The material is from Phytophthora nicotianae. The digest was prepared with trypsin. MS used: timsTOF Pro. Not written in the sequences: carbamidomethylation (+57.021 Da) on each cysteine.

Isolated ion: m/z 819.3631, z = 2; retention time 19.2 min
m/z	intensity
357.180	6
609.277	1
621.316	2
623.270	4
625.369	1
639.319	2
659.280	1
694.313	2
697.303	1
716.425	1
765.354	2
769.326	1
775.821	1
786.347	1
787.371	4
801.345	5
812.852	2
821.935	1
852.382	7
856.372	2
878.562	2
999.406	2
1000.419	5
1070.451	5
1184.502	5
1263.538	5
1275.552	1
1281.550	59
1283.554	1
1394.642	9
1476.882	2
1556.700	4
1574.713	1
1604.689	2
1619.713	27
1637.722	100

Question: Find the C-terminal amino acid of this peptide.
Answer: It is lysine (K).

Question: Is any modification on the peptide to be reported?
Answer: Yes, the peptide carries oxidation on M7.

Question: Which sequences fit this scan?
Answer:
  QDLPNAM[+15.9949]SAAEMTDK [very high]

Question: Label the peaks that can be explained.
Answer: 623.270 = y5, 694.313 = y6, 765.354 = y7, 852.382 = y8, 999.406 = y9, 1070.451 = y10, 1184.502 = y11, 1281.550 = y12, 1394.642 = y13, 357.180 = b3, 639.319 = b6, 786.347 = b7, 1275.552 = b12, 1263.538 = y12-H2O, 621.316 = b6-H2O, 769.326 = b7-NH3, 856.372 = b8-NH3, 787.371 = precursor-CH4SO^2, 1637.722 = precursor

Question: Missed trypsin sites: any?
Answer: It has none.